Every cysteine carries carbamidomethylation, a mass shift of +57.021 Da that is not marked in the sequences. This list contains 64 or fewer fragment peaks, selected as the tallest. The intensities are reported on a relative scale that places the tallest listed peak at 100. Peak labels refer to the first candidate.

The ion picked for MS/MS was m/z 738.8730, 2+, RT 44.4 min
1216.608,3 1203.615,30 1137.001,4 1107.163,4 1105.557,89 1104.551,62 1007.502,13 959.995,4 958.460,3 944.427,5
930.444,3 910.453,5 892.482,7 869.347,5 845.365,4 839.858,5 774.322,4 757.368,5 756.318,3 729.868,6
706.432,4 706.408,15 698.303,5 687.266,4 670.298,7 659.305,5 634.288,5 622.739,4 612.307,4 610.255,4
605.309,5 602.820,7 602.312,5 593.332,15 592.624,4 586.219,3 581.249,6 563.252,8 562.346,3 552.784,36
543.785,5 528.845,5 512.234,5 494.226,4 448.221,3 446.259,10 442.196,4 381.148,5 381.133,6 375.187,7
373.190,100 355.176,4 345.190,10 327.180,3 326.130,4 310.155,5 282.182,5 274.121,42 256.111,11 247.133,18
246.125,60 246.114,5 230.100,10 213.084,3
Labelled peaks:
m/z 446.259: y4
m/z 593.332: y5
m/z 706.408: y6
m/z 892.482: y8
m/z 1007.502: y9
m/z 1104.551: y10
m/z 552.784: y10^2
m/z 1203.615: y11
m/z 602.312: y11^2
m/z 274.121: b2
m/z 373.190: b3
m/z 543.785: y10-H2O^2
m/z 256.111: b2-H2O
m/z 355.176: b3-H2O
m/z 246.125: a2
m/z 345.190: a3
m/z 729.868: prec-H2O^2
m/z 213.084: internal PD
m/z 512.234: internal PDADL
m/z 659.305: internal PDADLF
m/z 602.820: y11^2 M+1
Plausible peptides:
1) CLVPDADLFDAIK, probability 0.99
PTMs: only the fixed ones
Molecular formula: C66H105N15O21S
Calculated monoisotopic mass: 1475.7330 Da
Precursor mass error: -1.1 ppm
Explained intensity: 61%
Cleavages seen: 7 of 12
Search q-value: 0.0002
Protein match: Cyclohexanone monooxygenase (CCNA_02652, A0A0H3CB53)
Position in protein: 294-306
Protein's organism: Caulobacter vibrioides
Observed mass: 1475.731 Da
Residues the ladder does not order: C1-L2, A6-D7, D10-K13

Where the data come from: Species of origin: Caulobacter vibrioides NA1000. The study examines how Caulobacter vibrioides delivers copper to its aa3-type and cbb3-type cytochrome c oxidases, including the roles of the FixI ATPase, the PccA chaperone, CtaG and the outer membrane receptor TccA. Label-free proteomics compared whole-cell proteomes of wild type and Cu-trafficking or oxidase mutants, and of cells grown aerobically or microaerobically in PYE medium. Sample conditions: strain: NA1000; material: whole cells. The digestion used trypsin. These spectra were measured on timsTOF Pro.